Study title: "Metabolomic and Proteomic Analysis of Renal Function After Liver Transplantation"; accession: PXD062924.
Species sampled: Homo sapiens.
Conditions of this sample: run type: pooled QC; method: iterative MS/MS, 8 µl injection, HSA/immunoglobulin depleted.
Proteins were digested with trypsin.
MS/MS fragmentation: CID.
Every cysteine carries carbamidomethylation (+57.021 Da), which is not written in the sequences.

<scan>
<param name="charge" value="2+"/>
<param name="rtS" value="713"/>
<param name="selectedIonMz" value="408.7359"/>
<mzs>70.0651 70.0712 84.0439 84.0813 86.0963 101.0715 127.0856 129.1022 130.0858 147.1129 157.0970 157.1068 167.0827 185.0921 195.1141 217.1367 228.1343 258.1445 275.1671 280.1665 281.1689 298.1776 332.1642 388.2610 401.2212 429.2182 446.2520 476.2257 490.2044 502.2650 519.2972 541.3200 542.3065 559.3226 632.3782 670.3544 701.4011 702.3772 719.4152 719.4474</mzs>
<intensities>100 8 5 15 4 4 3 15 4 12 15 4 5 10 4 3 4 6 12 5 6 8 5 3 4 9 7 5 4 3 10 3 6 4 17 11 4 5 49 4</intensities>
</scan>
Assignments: 147.1129 y1, 275.1671 y2, 388.2610 y3, 519.2972 y4, 632.3782 y5, 719.4152 y6, 185.0921 b2, 298.1776 b3, 429.2182 b4, 542.3065 b5, 670.3544 b6, 129.1022 y1-H2O, 130.0858 y1-NH3, 258.1445 y2-NH3, 502.2650 y4-NH3, 701.4011 y6-H2O, 702.3772 y6-NH3, 167.0827 b2-H2O, 280.1665 b3-H2O, 157.0970 a2, 401.2212 a4, 332.1642 internal SLM, 70.0651 immonium P, 84.0439 immonium Q-NH3, 84.0813 immonium K-NH3, 86.0963 immonium L/I, 101.0715 immonium Q
Best candidate: PSLMIQK
Estimated confidence: almost certain
Modifications: none; Chemical formula: C36H65N9O10S; Theoretical neutral mass: 815.4575 Da; Matched intensity: 86%; Taxon: Homo sapiens; Precursor neutral mass: 815.457 Da; Order taken from the database: none